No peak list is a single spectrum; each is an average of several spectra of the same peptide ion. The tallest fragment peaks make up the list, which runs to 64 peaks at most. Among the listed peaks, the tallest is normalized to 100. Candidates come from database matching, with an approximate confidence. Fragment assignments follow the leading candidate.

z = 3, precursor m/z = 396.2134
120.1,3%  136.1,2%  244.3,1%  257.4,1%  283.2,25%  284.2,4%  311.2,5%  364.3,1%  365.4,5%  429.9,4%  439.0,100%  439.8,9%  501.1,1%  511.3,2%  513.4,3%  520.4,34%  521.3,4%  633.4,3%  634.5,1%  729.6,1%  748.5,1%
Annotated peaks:
m/z 513.4: y4
m/z 729.6: y6 +TD
m/z 365.4: y6 2+
m/z 439.0: y7 2+ +F
m/z 520.4: y8 2+ +Y
m/z 311.2: b2 +FY
m/z 429.9: y7-H2O 2+
m/z 283.2: a2
m/z 136.1: Y immonium
Candidate: FYFTDRIPK
Match probability: 99%
Theoretical neutral mass: 1185.6182 Da; Bonds covered: 4 of 8; Source protein: Oxalate--CoA ligase (pcs60, O74976); Taxon: Schizosaccharomyces pombe

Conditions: The analysed material came from Schizosaccharomyces pombe. Dissociation method: CID. The fragment scans are low resolution (about ±0.5 m/z).